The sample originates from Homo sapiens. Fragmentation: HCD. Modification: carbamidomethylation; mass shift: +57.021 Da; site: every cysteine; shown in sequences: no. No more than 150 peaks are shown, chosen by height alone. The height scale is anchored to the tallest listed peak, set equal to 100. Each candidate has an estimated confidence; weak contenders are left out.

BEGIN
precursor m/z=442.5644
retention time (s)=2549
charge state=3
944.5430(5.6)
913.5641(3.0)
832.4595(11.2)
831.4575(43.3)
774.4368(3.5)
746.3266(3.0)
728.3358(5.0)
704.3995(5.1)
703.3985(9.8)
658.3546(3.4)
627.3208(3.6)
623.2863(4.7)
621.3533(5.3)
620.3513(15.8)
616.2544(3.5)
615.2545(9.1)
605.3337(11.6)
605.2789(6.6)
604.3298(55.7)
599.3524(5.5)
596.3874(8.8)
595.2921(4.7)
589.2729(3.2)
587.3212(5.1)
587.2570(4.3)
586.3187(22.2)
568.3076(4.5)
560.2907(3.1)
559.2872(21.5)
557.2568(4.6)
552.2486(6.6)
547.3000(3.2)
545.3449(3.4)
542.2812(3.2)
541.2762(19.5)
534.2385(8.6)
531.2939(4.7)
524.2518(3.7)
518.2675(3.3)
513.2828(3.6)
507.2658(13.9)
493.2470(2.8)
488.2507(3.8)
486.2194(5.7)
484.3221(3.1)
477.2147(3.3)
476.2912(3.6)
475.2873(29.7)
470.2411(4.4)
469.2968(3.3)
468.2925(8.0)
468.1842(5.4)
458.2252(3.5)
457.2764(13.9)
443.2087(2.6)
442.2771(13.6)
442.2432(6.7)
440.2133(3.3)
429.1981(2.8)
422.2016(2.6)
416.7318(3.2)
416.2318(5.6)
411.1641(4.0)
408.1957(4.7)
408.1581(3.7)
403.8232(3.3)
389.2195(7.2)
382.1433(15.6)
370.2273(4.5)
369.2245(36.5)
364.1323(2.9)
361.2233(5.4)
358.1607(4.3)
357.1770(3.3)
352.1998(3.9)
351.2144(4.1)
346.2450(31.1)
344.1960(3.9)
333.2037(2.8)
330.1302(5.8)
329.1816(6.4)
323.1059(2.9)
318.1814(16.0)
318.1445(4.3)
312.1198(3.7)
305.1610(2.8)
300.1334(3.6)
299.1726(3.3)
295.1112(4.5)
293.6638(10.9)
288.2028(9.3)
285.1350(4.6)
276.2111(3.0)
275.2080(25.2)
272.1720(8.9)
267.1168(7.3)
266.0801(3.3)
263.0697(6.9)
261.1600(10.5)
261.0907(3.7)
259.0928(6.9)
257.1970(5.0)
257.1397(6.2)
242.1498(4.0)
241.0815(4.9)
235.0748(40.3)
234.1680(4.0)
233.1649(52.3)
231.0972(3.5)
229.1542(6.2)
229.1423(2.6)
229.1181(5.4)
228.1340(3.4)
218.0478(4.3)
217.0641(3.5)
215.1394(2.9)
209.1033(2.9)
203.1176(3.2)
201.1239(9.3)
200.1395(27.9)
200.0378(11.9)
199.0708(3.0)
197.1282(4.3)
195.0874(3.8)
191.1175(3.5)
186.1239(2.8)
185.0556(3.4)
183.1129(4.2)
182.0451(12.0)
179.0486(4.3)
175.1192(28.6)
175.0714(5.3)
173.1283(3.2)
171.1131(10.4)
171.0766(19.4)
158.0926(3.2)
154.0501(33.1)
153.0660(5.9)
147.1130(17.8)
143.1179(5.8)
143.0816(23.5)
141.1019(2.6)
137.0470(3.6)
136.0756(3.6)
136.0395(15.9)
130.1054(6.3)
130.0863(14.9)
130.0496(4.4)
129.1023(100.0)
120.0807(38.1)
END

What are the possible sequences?
SM(ox)FLGAVEEAKK 0.99

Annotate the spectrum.
147.1130 = y1 | 275.2080 = y2 | 346.2450 = y3 | 475.2873 = y4 | 604.3298 = y5 | 703.3985 = y6 | 352.1998 = y6^2 | 774.4368 = y7 | 831.4575 = y8 | 416.2318 = y8^2 | 944.5430 = y9 | 235.0748 = b2 | 382.1433 = b3 | 552.2486 = b5 | 623.2863 = b6 | 129.1023 = y1-H2O | 130.0863 = y1-NH3 | 257.1970 = y2-H2O | 457.2764 = y4-H2O | 229.1423 = y4-H2O^2 | 586.3187 = y5-H2O | 293.6638 = y5-H2O^2 | 171.0766 = b2-CH4SO | 217.0641 = b2-H2O | 318.1445 = b3-CH4SO | 364.1323 = b3-H2O | 477.2147 = b4-H2O | 488.2507 = b5-CH4SO | 534.2385 = b5-H2O | 559.2872 = b6-CH4SO | 605.2789 = b6-H2O | 658.3546 = b7-CH4SO | 524.2518 = a5 | 595.2921 = a6 | 228.1340 = int(GAV) | 242.1498 = int(LGA) | 312.1198 = int(EEA-H2O) | 318.1814 = int(FLG) | 329.1816 = int(EAK) | 330.1302 = int(EEA) | 357.1770 = int(GAVE) | 358.1607 = int(VEE) | 389.2195 = int(FLGA) | 408.1957 = int(M(ox)FL) | 429.1981 = int(AVEE) | 458.2252 = int(EEAK) | 120.0807 = imm F | 130.1054 = y1-H2O M+1 | 276.2111 = y2 M+1 | 416.7318 = y8^2 M+1 | 476.2912 = y4 M+1 | 560.2907 = b6-CH4SO M+1 | 587.3212 = y5-H2O M+1 | 605.3337 = y5 M+1 | 704.3995 = y6 M+1 | 832.4595 = y8 M+1

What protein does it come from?
Alpha-aminoadipic semialdehyde dehydrogenase (ALDH7A1, P49419), residues 379 to 390.